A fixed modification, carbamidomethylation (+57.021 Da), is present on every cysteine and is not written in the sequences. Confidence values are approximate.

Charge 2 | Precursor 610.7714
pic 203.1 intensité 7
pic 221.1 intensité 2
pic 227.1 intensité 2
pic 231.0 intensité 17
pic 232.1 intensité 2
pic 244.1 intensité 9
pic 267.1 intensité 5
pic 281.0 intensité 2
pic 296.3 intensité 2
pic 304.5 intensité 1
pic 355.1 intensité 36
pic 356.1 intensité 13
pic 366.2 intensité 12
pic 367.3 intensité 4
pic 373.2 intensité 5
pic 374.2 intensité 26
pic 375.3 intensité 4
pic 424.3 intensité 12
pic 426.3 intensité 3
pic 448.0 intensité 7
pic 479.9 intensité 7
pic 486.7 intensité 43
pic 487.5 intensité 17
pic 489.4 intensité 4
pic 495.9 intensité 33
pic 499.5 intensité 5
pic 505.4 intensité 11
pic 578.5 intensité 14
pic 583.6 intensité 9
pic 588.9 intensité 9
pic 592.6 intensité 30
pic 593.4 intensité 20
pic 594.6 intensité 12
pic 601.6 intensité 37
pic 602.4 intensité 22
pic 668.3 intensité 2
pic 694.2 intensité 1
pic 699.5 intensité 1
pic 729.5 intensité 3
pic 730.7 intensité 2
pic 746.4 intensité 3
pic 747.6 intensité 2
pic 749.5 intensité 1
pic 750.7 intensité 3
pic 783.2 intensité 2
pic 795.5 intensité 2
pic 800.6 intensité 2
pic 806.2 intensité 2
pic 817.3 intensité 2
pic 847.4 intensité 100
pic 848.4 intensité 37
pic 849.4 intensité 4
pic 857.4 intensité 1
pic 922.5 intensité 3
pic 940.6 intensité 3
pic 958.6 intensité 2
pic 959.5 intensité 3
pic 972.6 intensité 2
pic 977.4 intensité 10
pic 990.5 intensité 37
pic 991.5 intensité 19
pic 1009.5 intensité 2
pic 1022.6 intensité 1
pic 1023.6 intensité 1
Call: TEE(+14.02)PM(+15.99)ETEPK
How sure: fairly high
Mods: methylation on E3 and oxidation on M5
Molecular formula: C50H81N11O22S
Monoisotopic mass: 1219.5278 Da
Mass error: +0.3 ppm
Explained intensity: 52%
Species: Homo sapiens
Observed mass: 1219.528 Da
Residues whose order the peaks leave open: T1-E2, P4-T7, P9-K10
Annotated peaks:
pic 203.1 intensité 7 [a2]
pic 221.1 intensité 2 [?]
pic 227.1 intensité 2 [y2-NH3]
pic 231.0 intensité 17 [b2]
pic 232.1 intensité 2 [?]
pic 244.1 intensité 9 [y2]
pic 267.1 intensité 5 [?]
pic 281.0 intensité 2 [?]
pic 296.3 intensité 2 [?]
pic 304.5 intensité 1 [?]
pic 355.1 intensité 36 [?]
pic 356.1 intensité 13 [?]
pic 366.2 intensité 12 [?]
pic 367.3 intensité 4 [?]
pic 373.2 intensité 5 [y3]
pic 374.2 intensité 26 [b3]
pic 375.3 intensité 4 [b3 13C]
pic 424.3 intensité 12 [y7++]
pic 426.3 intensité 3 [?]
pic 448.0 intensité 7 [?]
pic 479.9 intensité 7 [?]
pic 486.7 intensité 43 [y8-H2O++]
pic 487.5 intensité 17 [?]
pic 489.4 intensité 4 [?]
pic 495.9 intensité 33 [y8++]
pic 499.5 intensité 5 [?]
pic 505.4 intensité 11 [?]
pic 578.5 intensité 14 [?]
pic 583.6 intensité 9 [?]
pic 588.9 intensité 9 [?]
pic 592.6 intensité 30 [?]
pic 593.4 intensité 20 [?]
pic 594.6 intensité 12 [?]
pic 601.6 intensité 37 [precursor-H2O++]
pic 602.4 intensité 22 [?]
pic 668.3 intensité 2 [?]
pic 694.2 intensité 1 [?]
pic 699.5 intensité 1 [?]
pic 729.5 intensité 3 [?]
pic 730.7 intensité 2 [?]
pic 746.4 intensité 3 [?]
pic 747.6 intensité 2 [?]
pic 749.5 intensité 1 [?]
pic 750.7 intensité 3 [?]
pic 783.2 intensité 2 [?]
pic 795.5 intensité 2 [?]
pic 800.6 intensité 2 [?]
pic 806.2 intensité 2 [?]
pic 817.3 intensité 2 [?]
pic 847.4 intensité 100 [y7]
pic 848.4 intensité 37 [?]
pic 849.4 intensité 4 [?]
pic 857.4 intensité 1 [?]
pic 922.5 intensité 3 [?]
pic 940.6 intensité 3 [?]
pic 958.6 intensité 2 [?]
pic 959.5 intensité 3 [b8-H2O]
pic 972.6 intensité 2 [y8-H2O]
pic 977.4 intensité 10 [b8]
pic 990.5 intensité 37 [y8]
pic 991.5 intensité 19 [y8 13C]
pic 1009.5 intensité 2 [?]
pic 1022.6 intensité 1 [?]
pic 1023.6 intensité 1 [?]

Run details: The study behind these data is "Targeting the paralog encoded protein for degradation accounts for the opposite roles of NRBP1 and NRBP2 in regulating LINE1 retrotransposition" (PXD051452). The biological source of the sample is Homo sapiens. Protease for the digest: trypsin. Expect fragment mass errors of up to 0.5 m/z.